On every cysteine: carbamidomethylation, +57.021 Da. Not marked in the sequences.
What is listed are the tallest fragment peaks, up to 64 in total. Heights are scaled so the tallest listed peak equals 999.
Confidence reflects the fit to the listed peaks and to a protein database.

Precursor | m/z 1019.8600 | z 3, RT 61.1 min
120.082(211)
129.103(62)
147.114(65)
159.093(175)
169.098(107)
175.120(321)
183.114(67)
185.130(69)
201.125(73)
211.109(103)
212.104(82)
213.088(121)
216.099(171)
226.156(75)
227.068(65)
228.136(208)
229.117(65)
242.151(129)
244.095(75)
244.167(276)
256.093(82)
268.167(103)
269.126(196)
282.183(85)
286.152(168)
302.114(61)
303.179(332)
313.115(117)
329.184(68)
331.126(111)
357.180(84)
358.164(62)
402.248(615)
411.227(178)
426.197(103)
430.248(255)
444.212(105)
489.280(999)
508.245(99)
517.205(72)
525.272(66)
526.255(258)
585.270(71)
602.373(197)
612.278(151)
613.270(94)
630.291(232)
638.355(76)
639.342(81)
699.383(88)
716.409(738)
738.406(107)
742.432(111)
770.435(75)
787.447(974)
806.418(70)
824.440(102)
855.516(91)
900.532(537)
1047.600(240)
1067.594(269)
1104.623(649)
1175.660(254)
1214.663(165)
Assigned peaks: y4 (489.28) | y7 (787.45) | y6 (716.41) | y10 (1104.62) | y3 (402.25) | y8 (900.53) | y2 (303.18) | y1 (175.12) | internal PALED (526.26) | y11 (1175.66) | y9 (1047.60) | b5 (630.29) | immonium F (120.08) | b2 (228.14) | internal PALE (411.23) | immonium W (159.09) | internal NT (216.10) | y2-NH3 (286.15) | b5-H2O (612.28) | internal NTD-H2O (313.12) | internal NTD (331.13) | internal PA (169.10) | b4 (444.21) | b2-NH3 (211.11) | b4-H2O (426.20) | b5-NH3 (613.27) | y6-NH3 (699.38) | internal PAL (282.18) | internal PALEDL (639.34) | internal LS (201.13) | internal NTDW (517.21) | internal AL (185.13) | b3 (329.18) | internal LS-H2O (183.11) | internal DL (229.12) | internal LED (358.16) | internal DW (302.11)
Putative peptide: LNTDWPALEDLVLQ[Deamidated]DSAAGFIANLSVQR - 95%
Chemical formula: C136H213N35O45
Monoisotopic mass: 3056.5455 Da
Explained intensity: 74%
Protein: Prolyl 4-hydroxylase subunit alpha-2 (P4HA2, O15460)
Taxon: Homo sapiens
Residues whose order the peaks leave open: L1-N2, P6-A17, N23-L24

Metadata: Organism(s): Homo sapiens. Proteolytic enzyme: trypsin. Peptides were fragmented with HCD.